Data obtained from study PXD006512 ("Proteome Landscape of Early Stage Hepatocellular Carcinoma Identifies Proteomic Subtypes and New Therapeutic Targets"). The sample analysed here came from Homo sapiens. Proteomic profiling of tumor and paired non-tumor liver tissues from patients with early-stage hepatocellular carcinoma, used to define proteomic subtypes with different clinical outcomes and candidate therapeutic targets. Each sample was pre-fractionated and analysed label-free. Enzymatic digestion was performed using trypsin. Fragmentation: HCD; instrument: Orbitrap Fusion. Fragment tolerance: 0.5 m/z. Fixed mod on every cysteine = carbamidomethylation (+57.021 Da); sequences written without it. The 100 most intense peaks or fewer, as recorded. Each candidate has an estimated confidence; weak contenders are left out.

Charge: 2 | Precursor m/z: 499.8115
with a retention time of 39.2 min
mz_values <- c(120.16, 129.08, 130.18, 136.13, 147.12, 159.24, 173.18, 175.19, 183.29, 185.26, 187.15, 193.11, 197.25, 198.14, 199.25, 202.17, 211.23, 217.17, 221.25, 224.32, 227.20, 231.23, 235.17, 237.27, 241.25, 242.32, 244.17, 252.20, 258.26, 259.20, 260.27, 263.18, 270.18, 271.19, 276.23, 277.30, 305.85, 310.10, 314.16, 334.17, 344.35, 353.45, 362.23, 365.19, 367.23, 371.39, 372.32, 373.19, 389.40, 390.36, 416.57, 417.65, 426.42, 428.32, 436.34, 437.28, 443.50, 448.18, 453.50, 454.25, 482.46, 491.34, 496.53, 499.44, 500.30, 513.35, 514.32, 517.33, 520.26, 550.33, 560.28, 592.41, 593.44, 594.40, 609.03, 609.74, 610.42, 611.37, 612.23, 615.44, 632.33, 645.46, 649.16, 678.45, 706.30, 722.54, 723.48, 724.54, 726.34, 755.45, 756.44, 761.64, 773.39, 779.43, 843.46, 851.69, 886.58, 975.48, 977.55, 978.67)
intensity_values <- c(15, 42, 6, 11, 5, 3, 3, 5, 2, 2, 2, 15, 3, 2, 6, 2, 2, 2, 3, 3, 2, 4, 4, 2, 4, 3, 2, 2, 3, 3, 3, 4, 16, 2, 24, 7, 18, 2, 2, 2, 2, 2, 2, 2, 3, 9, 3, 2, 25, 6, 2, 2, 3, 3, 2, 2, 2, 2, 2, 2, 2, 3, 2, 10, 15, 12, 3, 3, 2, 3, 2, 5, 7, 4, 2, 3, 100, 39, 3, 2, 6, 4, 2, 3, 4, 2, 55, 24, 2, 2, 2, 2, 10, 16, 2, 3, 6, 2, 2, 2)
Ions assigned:
| m/z | ion |
|---|---|
| 175.19 | y1 |
| 258.26 | b2-H2O |
| 270.18 | y2-H2O |
| 276.23 | b2 |
| 305.85 | y5++ |
| 371.39 | b3-H2O |
| 389.40 | b3 |
| 390.36 | b3 iso1 |
| 513.35 | y4 |
| 514.32 | y4 iso1 |
| 592.41 | y5-H2O |
| 593.44 | y5-NH3 |
| 594.40 | y5-NH3 iso1 |
| 610.42 | y5 |
| 611.37 | y5 iso1 |
| 723.48 | y6 |
| 724.54 | y6 iso1 |
| 851.69 | y7 |
Best match: FKLPPQLR
Confidence in the match: near certain, 99%
Modified residues: none
Chemical formula: C48H79N13O10
Calculated monoisotopic mass: 997.6073 Da
Error: +1.2 ppm
Explained intensity: 52%
Backbone bonds with an ion: 5 of 7
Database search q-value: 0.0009
Precursor neutral mass: 997.608 Da